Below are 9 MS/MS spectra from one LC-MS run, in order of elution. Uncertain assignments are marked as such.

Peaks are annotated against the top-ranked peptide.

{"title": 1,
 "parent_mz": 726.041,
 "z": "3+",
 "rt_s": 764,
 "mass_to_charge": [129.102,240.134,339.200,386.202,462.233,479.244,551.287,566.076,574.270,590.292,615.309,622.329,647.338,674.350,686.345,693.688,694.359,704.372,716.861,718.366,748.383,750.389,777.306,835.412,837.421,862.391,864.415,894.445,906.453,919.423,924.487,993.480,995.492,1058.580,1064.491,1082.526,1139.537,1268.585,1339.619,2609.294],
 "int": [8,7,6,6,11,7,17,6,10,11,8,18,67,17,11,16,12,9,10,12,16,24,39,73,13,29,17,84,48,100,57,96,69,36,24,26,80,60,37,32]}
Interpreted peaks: y(5) 479.244, y(7) 647.338, y(8) 748.383, y(9) 835.412, y(10) 906.453, y(11) 993.480, y(15) 1339.619, b(3) 386.202, y(1)-H2O 129.102, b(2)-H2O 240.134, b(6)-H2O++ 339.200
Sequences that fit:
  EKQPVLAASTSASASTPAASSSK (strong)
Matched intensity: 30%
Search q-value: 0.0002
From protein: Methyl-accepting transducer domain-containing protein (CHLRE_07g334900v5, A0A2K3DK43)
Protein's organism: Chlamydomonas reinhardtii

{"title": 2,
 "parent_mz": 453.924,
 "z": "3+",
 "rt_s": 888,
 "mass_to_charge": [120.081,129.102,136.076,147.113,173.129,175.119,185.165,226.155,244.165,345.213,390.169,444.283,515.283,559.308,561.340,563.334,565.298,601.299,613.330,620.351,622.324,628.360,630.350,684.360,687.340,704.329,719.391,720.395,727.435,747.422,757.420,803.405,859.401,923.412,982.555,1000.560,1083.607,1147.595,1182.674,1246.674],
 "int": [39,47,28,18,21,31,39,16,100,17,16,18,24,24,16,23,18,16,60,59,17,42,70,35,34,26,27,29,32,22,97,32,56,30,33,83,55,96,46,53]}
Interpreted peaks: y(1) 147.113, y(2) 244.165, y(3) 345.213, y(4) 444.283, y(5) 559.308, y(6) 630.350, y(9) 1000.560, y(10) 1147.595, y(11) 1246.674, y(1)-H2O 129.102, y(2)-H2O 226.155, y(6)-NH3 613.330, y(9)-H2O 982.555, y(10)-CH4SO 1083.607, y(10)-H2O++ 565.298, y(11)-CH4SO 1182.674, a(2) 185.165, M(ox)EL internal 390.169
Sequences that fit:
  IVM(ox)ELKADVTPK (very strong)
Matched intensity: 52%
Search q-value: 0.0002
From protein: Peptidyl-prolyl cis-trans isomerase (CHLRE_13g588100v5, A8HUU9)
Protein's organism: Chlamydomonas reinhardtii

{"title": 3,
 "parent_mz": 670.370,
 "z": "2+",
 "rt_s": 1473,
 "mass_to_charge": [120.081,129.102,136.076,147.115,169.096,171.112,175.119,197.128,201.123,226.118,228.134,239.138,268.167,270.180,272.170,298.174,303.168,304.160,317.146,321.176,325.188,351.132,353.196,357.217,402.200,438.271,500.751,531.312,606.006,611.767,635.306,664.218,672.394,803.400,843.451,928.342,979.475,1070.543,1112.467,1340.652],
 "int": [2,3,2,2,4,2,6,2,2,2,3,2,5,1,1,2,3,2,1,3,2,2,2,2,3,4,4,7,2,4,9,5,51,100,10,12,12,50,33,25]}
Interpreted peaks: y(1) 175.119, y(7) 635.306, y(9) 803.400, y(9)++ 402.200, y(12) 1070.543, b(2) 171.112, b(3) 270.180, b(5) 438.271, PA internal 169.096, VP internal 197.128, VPA internal 268.167, ASAS internal 317.146
Sequences that fit:
  GLVPAVPASASASGR (strong)
Matched intensity: 48%
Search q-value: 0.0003
From protein: Uncharacterized protein (CHLRE_03g149150v5, A0A2K3DVL4)
Protein's organism: Chlamydomonas reinhardtii

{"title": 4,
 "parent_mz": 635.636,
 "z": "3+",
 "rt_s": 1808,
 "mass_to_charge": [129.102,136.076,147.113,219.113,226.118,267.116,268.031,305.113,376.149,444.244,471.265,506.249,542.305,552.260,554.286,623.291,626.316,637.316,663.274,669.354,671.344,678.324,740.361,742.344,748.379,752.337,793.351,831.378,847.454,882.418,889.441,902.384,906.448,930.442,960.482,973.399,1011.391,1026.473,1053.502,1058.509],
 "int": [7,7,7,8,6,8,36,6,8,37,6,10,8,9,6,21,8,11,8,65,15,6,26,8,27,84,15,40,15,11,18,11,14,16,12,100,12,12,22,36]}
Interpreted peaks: y(1) 147.113, y(4) 444.244, y(6) 669.354, b(4) 552.260, b(5) 623.291, b(6) 752.337, y(1)-H2O 129.102, b(7)-H2O 831.378
Sequences that fit:
  DIWHAEPC(cam)QVPQPEAK (strong)
Matched intensity: 34%
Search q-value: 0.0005

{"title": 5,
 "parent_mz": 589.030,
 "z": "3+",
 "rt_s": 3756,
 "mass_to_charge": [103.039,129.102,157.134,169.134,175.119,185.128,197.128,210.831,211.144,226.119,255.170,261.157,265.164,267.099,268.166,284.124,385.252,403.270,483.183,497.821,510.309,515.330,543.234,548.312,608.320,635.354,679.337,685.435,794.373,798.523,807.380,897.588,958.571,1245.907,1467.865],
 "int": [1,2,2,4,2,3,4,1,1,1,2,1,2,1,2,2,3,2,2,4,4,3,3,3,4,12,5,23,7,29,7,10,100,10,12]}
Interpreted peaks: y(1) 175.119, y(3) 385.252, y(5) 635.354, y(8) 958.571, y(13) 1467.865, b(2) 185.128, a(2) 157.134, PV-CO internal 169.134, PV internal 197.128, LP internal 211.144, PVA internal 268.166
Sequences that fit:
  ALLPVANKPLISYPLR (strong)
Matched intensity: 53%
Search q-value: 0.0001
From protein: Translation initiation factor eIF2B subunit gamma (CHLRE_03g207825v5, A0A2K3DZS7)
Protein's organism: Chlamydomonas reinhardtii

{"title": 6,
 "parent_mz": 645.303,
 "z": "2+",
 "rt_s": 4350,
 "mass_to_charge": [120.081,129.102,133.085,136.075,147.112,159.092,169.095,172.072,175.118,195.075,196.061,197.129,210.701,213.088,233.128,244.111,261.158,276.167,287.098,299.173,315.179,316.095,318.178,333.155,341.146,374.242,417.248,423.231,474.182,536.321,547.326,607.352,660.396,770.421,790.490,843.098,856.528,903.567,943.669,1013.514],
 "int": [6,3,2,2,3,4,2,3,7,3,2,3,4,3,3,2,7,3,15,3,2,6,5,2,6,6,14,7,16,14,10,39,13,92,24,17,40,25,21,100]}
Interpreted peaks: y(1) 175.118, y(2) 276.167, y(3) 423.231, y(4) 536.321, y(5) 607.352, y(6) 770.421, y(8) 1013.514, b(2)-CH4SO 213.088, b(3)-H2O 316.095, LF internal 261.158, immonium F 120.081, immonium Y 136.075, immonium W 159.092
Sequences that fit:
  EM(ox)GWYALFTR (very strong)
Matched intensity: 54%
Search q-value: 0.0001
From protein: CR057 protein (CHLRE_03g172300v5, Q84X74)
Protein's organism: Chlamydomonas reinhardtii

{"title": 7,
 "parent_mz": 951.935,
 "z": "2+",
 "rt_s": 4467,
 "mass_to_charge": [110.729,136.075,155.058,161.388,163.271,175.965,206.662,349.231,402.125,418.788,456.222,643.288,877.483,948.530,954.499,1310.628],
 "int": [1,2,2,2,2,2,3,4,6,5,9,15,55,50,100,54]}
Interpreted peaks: y(9) 877.483, y(10) 948.530, y(13) 1310.628, immonium Y 136.075
Sequences that fit:
  YWGDAC(cam)AMAGASGFLVAR (weak)

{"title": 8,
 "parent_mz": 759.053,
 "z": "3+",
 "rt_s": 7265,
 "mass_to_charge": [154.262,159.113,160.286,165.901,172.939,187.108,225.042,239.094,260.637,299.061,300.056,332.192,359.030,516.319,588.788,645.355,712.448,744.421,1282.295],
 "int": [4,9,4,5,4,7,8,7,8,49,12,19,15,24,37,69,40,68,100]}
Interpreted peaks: y(3) 332.192, y(6) 645.355, y(7) 744.421, b(2) 187.108, a(2) 159.113
Sequences that fit:
  SVGSDEIWTTAEAALVEALNAK (weak)

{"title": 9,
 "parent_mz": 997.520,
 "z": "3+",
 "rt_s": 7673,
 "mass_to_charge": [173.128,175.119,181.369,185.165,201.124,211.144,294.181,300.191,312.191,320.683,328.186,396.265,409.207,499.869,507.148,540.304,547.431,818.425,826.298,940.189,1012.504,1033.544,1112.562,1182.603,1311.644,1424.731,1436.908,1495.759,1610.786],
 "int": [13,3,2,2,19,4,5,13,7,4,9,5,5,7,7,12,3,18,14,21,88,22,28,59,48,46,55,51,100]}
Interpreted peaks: y(1) 175.119, y(6) 818.425, y(8) 1012.504, y(10) 1182.603, y(11) 1311.644, y(12) 1424.731, y(13) 1495.759, y(14) 1610.786, b(2) 201.124, b(3) 300.191, a(2) 173.128, PI internal 211.144, PIT-H2O internal 294.181, PIT internal 312.191, VLD internal 328.186, PITVE internal 540.304
Sequences that fit:
  TVVLDPITVEEAIDALEAVGHSFYVFR (strong)
Matched intensity: 74%
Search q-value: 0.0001
From protein: Sigma 54 modulation/S30EA ribosomal protein C-terminal domain-containing protein (CHLRE_05g237450v5, A0A2K3DSW0)
Protein's organism: Chlamydomonas reinhardtii

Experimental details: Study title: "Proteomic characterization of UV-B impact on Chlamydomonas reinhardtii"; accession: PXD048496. Sampled organism(s): Chlamydomonas reinhardtii. The sample: material: cells, membrane-enriched pellet; treatment: UV-B; time: 16 h; medium: High Salt Medium. The digesting enzyme was trypsin. Instrument | Q Exactive HF.